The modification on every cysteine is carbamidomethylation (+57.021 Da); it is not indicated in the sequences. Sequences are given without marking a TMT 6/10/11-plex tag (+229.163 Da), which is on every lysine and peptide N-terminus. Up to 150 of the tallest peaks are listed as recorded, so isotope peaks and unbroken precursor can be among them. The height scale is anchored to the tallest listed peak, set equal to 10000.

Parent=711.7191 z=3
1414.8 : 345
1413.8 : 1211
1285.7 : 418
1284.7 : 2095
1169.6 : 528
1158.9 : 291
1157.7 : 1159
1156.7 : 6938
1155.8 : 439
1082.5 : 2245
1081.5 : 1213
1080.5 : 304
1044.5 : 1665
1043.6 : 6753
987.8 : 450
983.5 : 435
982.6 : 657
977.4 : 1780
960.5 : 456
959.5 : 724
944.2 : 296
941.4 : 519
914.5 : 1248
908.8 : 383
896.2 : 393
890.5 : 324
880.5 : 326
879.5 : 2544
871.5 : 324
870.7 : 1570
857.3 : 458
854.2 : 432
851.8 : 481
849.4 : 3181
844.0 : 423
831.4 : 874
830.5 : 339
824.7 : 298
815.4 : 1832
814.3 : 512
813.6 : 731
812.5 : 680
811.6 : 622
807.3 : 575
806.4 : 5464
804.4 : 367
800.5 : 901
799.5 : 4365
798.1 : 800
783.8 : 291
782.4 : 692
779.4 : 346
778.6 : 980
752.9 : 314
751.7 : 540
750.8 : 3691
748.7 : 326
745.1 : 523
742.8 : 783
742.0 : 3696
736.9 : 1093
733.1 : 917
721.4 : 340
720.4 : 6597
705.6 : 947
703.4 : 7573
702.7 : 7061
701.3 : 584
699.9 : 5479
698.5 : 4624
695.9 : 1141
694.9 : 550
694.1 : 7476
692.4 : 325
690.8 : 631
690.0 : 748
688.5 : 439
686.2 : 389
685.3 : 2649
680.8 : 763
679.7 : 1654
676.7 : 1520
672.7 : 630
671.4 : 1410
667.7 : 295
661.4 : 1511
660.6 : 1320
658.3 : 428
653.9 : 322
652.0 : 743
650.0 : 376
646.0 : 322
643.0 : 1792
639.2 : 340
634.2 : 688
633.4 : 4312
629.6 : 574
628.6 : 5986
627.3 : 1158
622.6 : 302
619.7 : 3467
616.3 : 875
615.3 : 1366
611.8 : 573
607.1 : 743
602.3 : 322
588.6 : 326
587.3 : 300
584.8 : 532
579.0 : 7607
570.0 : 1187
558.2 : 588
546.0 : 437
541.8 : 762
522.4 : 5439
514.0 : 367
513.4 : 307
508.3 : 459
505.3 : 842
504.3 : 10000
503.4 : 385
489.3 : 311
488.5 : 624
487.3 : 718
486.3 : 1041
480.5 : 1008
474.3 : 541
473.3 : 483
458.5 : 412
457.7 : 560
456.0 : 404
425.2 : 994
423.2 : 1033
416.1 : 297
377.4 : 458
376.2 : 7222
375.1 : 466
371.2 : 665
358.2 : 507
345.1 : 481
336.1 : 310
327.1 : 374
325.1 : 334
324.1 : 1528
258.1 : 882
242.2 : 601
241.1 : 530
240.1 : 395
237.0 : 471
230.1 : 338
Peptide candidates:
* LTNLQDELQESEQK - 99%
Mods: only the fixed ones
Chemical formula: C85[13C]8H155N21[15N]2O33
Matched intensity: 55%
Source protein: Kinesin-like protein KIF20B (KIF20B, Q96Q89)
Taxon: Homo sapiens
Matched peaks: 376.2 is y1 | 504.3 is y2 | 633.4 is y3 | 720.4 is y4 | 849.4 is y5 | 425.2 is y5²⁺ | 977.4 is y6 | 671.4 is b4 | 799.5 is b5 | 914.5 is b6 | 1043.6 is b7 | 522.4 is b7²⁺ | 1156.7 is b8 | 579.0 is b8²⁺ | 1284.7 is b9 | 643.0 is b9²⁺ | 1413.8 is b10 | 750.8 is b11²⁺ | 815.4 is b12²⁺ | 879.5 is b13²⁺ | 486.3 is y2-H2O | 615.3 is y3-H2O | 703.4 is y4-NH3 | 831.4 is y5-H2O | 959.5 is y6-H2O | 782.4 is b5-NH3 | 570.0 is b8-H2O²⁺ | 698.5 is b10-H2O²⁺ | 742.0 is b11-H2O²⁺ | 806.4 is b12-H2O²⁺ | 870.7 is b13-H2O²⁺ | 377.4 is y1 isotope | 505.3 is y2 isotope | 721.4 is y4 isotope | 800.5 is b5 isotope | 1044.5 is b7 isotope | 1157.7 is b8 isotope | 1285.7 is b9 isotope | 1414.8 is b10 isotope

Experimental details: Sampled organism(s): Homo sapiens. Recorded for this sample: fraction: 17. Digestion was done with trypsin. Precursors were fragmented using CID; instrument: Orbitrap Fusion Lumos. Low-resolution MS/MS; allow 0.5 m/z on fragment masses.